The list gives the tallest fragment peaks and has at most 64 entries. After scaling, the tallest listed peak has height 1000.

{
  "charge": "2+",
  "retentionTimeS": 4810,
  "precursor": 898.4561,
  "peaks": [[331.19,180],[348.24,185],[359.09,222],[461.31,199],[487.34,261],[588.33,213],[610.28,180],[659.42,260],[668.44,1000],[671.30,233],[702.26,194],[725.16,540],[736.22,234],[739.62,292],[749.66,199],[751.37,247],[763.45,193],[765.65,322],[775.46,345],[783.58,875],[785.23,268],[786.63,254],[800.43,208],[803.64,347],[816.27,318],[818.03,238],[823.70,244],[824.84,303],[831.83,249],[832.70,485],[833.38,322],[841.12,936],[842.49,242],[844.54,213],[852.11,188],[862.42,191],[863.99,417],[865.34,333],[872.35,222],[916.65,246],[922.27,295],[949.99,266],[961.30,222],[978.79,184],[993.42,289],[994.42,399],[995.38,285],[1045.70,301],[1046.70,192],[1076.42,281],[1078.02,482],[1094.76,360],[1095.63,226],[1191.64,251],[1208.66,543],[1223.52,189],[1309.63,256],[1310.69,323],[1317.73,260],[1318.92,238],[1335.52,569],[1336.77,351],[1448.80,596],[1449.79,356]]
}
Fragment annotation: y3 = 348.24, y4 = 461.31, y6 = 702.26, y7 = 803.64, y8 = 916.65, y9 = 1045.70, y10 = 1208.66, y11 = 1309.63, y14^2 = 783.58, y15^2 = 841.12, b4 = 359.09, b5 = 487.34, b6 = 588.33, b7 = 751.37, b9 = 993.42, b10 = 1094.76, b12 = 1335.52, b12^2 = 668.44, b13 = 1448.80, b13^2 = 725.16, b14^2 = 775.46, b15^2 = 832.70, y10-NH3 = 1191.64, b8-H2O = 862.42, b10-H2O = 1076.42, b12-H2O = 1317.73, a4 or y3-NH3 = 331.19, y9+i = 1046.70, b10+i = 1095.63, b12-H2O+i = 1318.92, b13+i = 1449.79
Proposed peptides:
#1 DDGAKTYELTKIITNN | 99%
Formula: C77H126N20O29
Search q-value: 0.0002

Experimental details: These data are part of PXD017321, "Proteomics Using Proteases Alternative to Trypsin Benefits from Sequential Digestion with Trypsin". Sample: Schizosaccharomyces pombe OY26. Recorded for this sample: strain: oy26; material: whole cell lysate; extract: in-gel digest with AspN. The proteins underwent Asp-N digestion. Which instrument and fragmentation? LTQ Orbitrap Elite and CID. MS2 resolution: low (0.5 m/z tolerance).